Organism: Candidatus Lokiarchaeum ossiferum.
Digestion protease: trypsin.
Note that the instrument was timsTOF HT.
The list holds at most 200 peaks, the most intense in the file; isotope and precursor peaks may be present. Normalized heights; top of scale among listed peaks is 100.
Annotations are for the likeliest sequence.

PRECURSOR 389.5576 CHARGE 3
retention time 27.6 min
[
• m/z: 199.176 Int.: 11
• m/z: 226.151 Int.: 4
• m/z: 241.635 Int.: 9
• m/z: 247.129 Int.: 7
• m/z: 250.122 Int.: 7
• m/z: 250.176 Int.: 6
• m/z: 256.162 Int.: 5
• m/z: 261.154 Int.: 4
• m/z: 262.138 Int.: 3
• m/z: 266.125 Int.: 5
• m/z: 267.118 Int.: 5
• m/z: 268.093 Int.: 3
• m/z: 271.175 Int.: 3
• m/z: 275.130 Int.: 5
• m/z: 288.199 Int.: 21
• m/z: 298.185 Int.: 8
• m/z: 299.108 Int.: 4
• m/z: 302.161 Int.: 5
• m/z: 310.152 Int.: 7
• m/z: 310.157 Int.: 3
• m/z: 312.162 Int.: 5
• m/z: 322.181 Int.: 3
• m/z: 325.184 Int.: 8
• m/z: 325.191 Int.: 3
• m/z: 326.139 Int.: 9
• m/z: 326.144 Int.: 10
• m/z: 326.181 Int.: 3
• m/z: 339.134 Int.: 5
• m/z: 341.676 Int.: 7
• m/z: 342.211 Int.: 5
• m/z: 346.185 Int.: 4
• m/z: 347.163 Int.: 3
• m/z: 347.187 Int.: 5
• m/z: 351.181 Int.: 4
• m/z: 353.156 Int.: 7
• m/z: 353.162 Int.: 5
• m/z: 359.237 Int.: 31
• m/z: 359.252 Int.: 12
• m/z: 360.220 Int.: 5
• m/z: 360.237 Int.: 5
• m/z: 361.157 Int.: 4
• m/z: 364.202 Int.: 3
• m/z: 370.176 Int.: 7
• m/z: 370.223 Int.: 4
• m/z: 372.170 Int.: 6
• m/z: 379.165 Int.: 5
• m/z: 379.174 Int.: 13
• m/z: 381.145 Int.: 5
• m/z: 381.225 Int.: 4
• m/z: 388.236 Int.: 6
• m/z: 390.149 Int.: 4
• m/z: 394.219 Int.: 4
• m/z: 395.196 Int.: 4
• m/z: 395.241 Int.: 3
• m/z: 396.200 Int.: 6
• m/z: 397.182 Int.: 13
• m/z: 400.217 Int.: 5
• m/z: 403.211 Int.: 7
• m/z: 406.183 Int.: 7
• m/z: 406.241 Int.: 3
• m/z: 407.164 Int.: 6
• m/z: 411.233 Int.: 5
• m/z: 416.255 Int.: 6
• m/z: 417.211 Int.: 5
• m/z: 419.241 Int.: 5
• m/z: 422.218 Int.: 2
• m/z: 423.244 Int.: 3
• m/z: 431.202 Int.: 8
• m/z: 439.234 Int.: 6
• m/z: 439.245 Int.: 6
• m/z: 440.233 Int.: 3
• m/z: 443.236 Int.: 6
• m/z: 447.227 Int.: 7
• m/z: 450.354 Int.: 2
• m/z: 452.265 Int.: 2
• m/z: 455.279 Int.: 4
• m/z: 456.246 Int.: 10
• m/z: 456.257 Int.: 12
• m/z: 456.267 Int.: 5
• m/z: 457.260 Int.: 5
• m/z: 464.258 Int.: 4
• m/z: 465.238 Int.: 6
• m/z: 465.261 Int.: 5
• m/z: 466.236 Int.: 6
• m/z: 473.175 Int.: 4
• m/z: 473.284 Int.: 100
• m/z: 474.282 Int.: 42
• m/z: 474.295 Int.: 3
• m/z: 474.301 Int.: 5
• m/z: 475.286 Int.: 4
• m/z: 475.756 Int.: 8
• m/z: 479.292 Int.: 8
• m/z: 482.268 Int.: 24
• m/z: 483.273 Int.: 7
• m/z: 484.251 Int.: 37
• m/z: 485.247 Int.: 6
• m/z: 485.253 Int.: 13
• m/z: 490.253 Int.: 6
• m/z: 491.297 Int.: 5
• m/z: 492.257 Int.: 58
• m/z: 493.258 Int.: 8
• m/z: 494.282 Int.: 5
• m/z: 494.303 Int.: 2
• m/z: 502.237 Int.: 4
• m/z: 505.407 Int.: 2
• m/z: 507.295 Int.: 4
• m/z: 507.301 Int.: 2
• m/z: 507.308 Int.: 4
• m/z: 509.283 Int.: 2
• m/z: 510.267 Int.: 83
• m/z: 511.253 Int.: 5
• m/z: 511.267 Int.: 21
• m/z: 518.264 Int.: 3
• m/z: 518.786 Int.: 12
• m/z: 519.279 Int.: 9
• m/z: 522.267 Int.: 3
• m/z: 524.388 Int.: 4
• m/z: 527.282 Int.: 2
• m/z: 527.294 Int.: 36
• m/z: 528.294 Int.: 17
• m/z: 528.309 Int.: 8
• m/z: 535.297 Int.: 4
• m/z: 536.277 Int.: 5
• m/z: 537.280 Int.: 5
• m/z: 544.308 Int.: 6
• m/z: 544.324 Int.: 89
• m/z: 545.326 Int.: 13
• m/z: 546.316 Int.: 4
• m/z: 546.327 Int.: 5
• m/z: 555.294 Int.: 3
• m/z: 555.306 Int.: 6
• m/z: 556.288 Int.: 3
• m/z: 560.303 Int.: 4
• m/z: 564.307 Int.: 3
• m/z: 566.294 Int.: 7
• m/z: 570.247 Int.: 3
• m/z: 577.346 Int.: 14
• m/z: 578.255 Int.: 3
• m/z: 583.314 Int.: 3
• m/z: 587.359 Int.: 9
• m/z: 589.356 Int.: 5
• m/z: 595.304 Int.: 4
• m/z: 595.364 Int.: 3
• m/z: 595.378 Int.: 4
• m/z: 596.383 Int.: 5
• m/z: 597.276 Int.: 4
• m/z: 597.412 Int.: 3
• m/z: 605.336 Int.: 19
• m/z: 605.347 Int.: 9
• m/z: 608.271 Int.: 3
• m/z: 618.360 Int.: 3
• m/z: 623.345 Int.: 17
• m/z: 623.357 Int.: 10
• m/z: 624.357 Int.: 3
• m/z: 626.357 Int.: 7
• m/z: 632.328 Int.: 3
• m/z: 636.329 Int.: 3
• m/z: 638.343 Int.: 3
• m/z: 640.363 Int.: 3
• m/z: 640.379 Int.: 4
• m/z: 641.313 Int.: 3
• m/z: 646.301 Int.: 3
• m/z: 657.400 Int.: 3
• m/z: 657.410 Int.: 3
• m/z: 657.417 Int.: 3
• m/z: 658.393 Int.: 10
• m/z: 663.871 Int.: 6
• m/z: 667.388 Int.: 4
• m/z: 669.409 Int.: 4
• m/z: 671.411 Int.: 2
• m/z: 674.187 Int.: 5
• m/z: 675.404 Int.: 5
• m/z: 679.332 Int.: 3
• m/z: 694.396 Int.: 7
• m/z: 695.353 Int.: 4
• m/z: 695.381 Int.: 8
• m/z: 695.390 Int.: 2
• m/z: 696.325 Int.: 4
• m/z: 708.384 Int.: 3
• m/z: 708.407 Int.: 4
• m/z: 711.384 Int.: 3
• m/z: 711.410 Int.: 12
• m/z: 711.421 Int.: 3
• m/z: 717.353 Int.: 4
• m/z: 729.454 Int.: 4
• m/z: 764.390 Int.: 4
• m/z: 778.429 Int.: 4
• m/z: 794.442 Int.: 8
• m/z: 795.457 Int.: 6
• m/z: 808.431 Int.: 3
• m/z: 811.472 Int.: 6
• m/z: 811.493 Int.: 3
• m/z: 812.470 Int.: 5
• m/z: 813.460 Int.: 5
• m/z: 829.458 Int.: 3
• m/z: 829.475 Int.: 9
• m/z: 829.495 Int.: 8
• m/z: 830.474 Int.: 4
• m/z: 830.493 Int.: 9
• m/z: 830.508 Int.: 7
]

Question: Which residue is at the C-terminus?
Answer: Arginine, R.

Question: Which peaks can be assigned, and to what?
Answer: 288.199: y2 +IR | 359.237: y3 +A | 473.284: y4 +N | 544.324: y5 +A | 657.410: y6 +L | 829.495: y8 +TA | 527.294: y10²⁺ +SH | 439.234: b4 | 510.267: b5 +A | 623.357: b6 +L | 694.396: b7 +A | 808.431: b8 +N | 271.175: y2-NH3 | 342.211: y3-NH3 | 456.257: y4-NH3 | 640.379: y6-NH3 | 711.410: y7-NH3 | 811.472: y8-H2O | 406.241: y8-H2O²⁺ | 518.786: y10-NH3²⁺ | 492.257: b5-H2O | 605.336: b6-H2O | 396.200: b8-NH3²⁺ | 310.152: internal-HTA | 397.182: internal-SHTA | 360.237: y3+i | 457.260: y4-NH3+i | 493.258: b5-H2O+i | 511.267: b5+i | 545.326: y5+i | 546.327: y5+2i | 624.357: b6+i | 812.470: y8-H2O+i

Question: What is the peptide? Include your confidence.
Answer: ISHTALANAIR
Confidence in the match: 0.99